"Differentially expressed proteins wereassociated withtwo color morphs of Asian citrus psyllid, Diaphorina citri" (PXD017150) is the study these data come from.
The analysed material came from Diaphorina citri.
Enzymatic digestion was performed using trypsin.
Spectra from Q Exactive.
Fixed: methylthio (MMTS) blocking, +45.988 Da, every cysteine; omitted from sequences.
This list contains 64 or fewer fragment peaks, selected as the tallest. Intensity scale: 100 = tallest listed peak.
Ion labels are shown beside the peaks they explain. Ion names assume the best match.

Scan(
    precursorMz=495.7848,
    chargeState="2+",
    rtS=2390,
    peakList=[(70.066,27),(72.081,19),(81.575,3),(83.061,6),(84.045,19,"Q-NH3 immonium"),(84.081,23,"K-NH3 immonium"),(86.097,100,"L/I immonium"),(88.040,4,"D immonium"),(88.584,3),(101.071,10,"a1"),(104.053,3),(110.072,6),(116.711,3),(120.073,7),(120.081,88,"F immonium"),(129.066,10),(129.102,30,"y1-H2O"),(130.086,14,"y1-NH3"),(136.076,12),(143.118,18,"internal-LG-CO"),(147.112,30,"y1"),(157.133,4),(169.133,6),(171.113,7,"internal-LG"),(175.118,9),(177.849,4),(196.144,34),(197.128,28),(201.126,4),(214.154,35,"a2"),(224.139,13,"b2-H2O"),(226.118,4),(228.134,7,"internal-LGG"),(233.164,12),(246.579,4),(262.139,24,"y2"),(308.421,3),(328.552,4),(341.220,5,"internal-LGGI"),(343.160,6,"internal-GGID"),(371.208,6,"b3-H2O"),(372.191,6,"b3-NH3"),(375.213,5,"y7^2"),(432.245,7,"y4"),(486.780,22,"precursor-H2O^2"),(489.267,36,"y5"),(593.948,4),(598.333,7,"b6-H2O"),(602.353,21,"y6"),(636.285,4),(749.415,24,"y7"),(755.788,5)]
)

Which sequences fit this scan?
QIFLGGIDK (prob. 99%)

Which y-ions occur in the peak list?
y1, y2, y4, y5, y6 and y7.

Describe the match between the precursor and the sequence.
Calculation gives m/z 495.7846, hence an error of +0.5 ppm.

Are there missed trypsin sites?
Zero missed sites.